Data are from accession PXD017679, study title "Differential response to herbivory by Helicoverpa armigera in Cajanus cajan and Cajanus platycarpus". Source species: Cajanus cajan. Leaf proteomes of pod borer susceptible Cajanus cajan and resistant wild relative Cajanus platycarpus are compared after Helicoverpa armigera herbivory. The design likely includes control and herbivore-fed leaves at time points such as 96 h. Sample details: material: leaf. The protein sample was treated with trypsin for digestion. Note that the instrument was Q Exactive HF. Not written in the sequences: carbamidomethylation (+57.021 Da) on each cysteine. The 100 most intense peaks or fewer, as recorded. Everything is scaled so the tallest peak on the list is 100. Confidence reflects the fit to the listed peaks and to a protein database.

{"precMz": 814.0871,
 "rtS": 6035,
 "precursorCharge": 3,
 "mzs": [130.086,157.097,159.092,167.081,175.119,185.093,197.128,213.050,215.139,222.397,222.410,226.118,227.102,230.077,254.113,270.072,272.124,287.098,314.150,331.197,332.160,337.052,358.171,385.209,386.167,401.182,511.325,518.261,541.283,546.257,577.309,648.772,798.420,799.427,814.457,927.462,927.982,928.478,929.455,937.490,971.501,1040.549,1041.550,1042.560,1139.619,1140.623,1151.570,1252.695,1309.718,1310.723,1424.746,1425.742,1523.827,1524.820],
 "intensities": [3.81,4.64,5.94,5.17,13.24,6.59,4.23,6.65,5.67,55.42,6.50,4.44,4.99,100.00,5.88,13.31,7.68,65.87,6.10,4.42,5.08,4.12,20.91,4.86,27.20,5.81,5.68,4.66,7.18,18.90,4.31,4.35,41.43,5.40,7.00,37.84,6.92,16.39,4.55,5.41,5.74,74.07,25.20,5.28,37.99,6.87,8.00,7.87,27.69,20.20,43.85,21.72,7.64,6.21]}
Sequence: NDGVISPSFVDGLVLEGSIGHTAR
Conf.: high, 99%
Error: +0.0 ppm | Backbone bonds with an ion: 15 of 23 | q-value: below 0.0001 | Protein: demethylphylloquinone reductase (KK1_040351, A0A151R7B7) | Residues: 473-496 | Taxon: Cajanus cajan | Measured neutral mass: 2439.239 Da | Order not fixed by the main ion series: N1-D2, P7-F9, G17-I19, G20-A23
Explained peaks:
ion	m/z
internal GV	157.097
internal SP-H2O	167.081
y1	175.119
internal SP	185.093
b2-NH3	213.050
b2	230.077
b3-NH3	270.072
internal DGV	272.124
b3	287.098
internal PSF-H2O	314.150
internal PSF	332.160
a4	358.171
internal DGVI	385.209
b4	386.167
y5	541.283
internal PSFVD	546.257
y8	798.420
y8 M+1	799.427
y9	927.462
y18^2	927.982
y19^2	971.501
y10	1040.549
y10 M+1	1041.550
y10 M+2	1042.560
y11	1139.619
y11 M+1	1140.623
y12	1252.695
y13	1309.718
y13 M+1	1310.723
y14	1424.746
y14 M+1	1425.742
y15	1523.827
y15 M+1	1524.820